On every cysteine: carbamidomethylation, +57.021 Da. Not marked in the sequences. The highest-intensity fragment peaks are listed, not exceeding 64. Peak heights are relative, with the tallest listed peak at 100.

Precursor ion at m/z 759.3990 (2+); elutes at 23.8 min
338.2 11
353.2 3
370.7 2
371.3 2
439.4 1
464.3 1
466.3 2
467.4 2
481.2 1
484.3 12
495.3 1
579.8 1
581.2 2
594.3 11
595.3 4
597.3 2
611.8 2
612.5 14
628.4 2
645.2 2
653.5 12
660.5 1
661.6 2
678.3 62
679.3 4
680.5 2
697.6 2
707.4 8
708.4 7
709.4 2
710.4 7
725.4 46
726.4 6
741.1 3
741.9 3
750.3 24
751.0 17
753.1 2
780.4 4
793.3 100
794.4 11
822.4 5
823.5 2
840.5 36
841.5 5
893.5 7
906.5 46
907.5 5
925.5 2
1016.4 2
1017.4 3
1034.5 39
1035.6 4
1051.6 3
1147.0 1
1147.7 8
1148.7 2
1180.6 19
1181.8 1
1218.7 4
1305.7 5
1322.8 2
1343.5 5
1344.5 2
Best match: VLSALQLDPNEYR [confident]
Formula: C67H108N18O22
Matched intensity: 85%
Bonds covered: 9 of 12
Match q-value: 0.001
Precursor neutral mass: 1516.783 Da
What each peak is: {"793.3": "y6", "678.3": "y5", "725.4": "b7", "906.5": "y7", "1034.5": "y8", "840.5": "b8", "750.3": "parent-H2O 2+", "1180.6": "b11", "612.5": "b6", "484.3": "b5", "653.5": "y11 2+", "794.4": "y6 M+1", "594.3": "b6-H2O", "338.2": "y2", "1147.7": "y9", "707.4": "b7-H2O", "726.4": "b7 M+1", "907.5": "y7 M+1", "1305.7": "y11", "822.4": "b8-H2O", "841.5": "b8 M+1", "1218.7": "y10", "679.3": "y5 M+1", "1035.6": "y8 M+1", "1051.6": "b10", "353.2": "b4-H2O", "1017.4": "y8-NH3", "466.3": "b5-H2O", "371.3": "b4", "697.6": "a7", "1148.7": "y9 M+1", "1181.8": "b11 M+1"}

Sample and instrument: In terms of species, the sample is from Doryteuthis pealeii. The study asks which proteins underlie pigmentary and structural coloration in squid chromatophore organs. Chromatophores were hand-sorted by color (yellow, red, brown), and their proteins were separated by SDS-PAGE, digested in gel and identified by LC-MS/MS against a chromatophore transcriptome. Granule, pigment and de-pigmented granule samples were also analysed. Recorded for this sample: extract: SDS-PAGE in-gel tryptic digest. The enzyme used for digestion was trypsin. The fragmentation method was CID, and the measurements were made on LTQ Orbitrap. Low-resolution MS/MS; allow 0.5 m/z on fragment masses.